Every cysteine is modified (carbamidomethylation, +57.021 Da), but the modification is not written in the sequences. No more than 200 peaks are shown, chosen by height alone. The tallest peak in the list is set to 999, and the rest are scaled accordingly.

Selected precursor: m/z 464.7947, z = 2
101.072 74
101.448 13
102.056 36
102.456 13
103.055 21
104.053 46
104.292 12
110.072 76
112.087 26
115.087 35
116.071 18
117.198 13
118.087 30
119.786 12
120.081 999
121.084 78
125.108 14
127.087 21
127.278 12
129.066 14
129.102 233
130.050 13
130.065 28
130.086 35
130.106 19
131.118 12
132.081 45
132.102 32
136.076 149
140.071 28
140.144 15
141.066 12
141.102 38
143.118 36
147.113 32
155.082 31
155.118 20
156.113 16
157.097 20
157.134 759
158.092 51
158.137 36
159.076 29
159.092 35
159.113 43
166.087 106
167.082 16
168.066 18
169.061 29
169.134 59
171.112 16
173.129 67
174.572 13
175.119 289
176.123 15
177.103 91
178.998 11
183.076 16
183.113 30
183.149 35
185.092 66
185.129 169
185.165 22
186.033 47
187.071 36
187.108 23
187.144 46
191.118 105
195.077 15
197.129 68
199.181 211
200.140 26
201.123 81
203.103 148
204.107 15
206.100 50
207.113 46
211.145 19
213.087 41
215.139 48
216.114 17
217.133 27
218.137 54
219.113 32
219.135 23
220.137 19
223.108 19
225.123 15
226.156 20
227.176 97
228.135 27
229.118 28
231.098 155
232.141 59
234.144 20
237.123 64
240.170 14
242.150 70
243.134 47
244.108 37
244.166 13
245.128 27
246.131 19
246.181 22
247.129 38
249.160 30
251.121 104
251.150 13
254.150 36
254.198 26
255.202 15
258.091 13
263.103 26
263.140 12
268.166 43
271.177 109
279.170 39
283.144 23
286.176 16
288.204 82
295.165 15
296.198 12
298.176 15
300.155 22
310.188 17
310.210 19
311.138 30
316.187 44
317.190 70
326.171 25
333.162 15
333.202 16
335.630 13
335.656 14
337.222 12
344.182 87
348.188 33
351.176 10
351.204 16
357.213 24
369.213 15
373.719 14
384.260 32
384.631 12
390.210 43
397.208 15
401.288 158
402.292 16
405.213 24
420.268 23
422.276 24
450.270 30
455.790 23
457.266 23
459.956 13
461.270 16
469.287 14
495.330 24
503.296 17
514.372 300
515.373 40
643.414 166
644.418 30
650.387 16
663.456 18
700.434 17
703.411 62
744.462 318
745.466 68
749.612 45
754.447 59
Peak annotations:
  102.056 E immonium
  112.087 R-NH3 immonium
  157.134 a(2)
  158.092 y(1)-NH3
  158.137 a(2) 13C
  175.119 y(1)
  176.123 y(1) 13C
  185.129 b(2)
  268.166 b(3)-H2O
  271.177 y(2)-NH3
  286.176 b(3)
  288.204 y(2)
  326.171 int. LTE-H2O
  344.182 int. LTE
  384.260 y(3)-NH3
  397.208 b(4)-H2O
  401.288 y(3)
  402.292 y(3) 13C
  420.268 y(7)-H2O^2
  455.790 precursor-H2O^2
  457.266 int. LTEI
  514.372 y(4)
  515.373 y(4) 13C
  643.414 y(5)
  644.418 y(5) 13C
  744.462 y(6)
  745.466 y(6) 13C
Call: ALTEIILR 99%
Calculated monoisotopic mass: 927.5753 Da
Precursor mass error: -0.5 ppm
Intensity explained: 32%
Backbone bonds with an ion: 6 of 7
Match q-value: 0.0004
Measured neutral mass: 927.575 Da

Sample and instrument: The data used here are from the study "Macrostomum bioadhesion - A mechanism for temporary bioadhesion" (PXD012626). Sample species: Macrostomum lignano. Sample details: strain: DV1. For digestion, trypsin was used. Instrument: Q Exactive, HCD.